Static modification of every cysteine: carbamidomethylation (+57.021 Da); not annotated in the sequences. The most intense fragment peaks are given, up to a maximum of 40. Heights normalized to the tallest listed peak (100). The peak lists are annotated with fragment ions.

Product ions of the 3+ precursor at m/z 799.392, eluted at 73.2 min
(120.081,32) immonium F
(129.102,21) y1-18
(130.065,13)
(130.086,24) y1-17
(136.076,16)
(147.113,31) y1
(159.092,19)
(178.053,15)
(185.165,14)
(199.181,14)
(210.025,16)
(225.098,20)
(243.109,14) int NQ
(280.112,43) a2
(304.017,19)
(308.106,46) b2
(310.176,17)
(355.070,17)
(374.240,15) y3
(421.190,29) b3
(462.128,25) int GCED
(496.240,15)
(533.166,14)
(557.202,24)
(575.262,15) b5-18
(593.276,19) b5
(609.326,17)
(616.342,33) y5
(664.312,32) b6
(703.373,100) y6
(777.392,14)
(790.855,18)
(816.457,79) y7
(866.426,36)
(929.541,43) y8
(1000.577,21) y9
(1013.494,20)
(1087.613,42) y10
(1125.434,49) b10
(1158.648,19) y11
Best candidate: CFITAAGCEDLASALISNQNLK
Assignment confidence: 0.99
Alternatives: none
Modified residues: only the fixed ones
Formula: C101H166N28O35S2
Calculated mass: 2395.1512 Da
Matched intensity: 68%
Cleavages seen: 14 of 21
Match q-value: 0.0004
Source protein: NACHT, LRR and PYD domains-containing protein 4 (NLRP4, Q96MN2)
Stretches of unproven order: C1-F2, T4-A5, G7-D10, N18-Q19, N20-L21

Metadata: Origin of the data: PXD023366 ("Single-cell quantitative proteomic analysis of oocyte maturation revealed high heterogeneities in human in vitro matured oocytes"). Organism: Homo sapiens. Conditions of this sample: material: oocyte (single cell); time: metaphase II; treatment: in vivo maturation. The peptides result from digestion with trypsin. Spectra were recorded on Q Exactive HF using HCD fragmentation.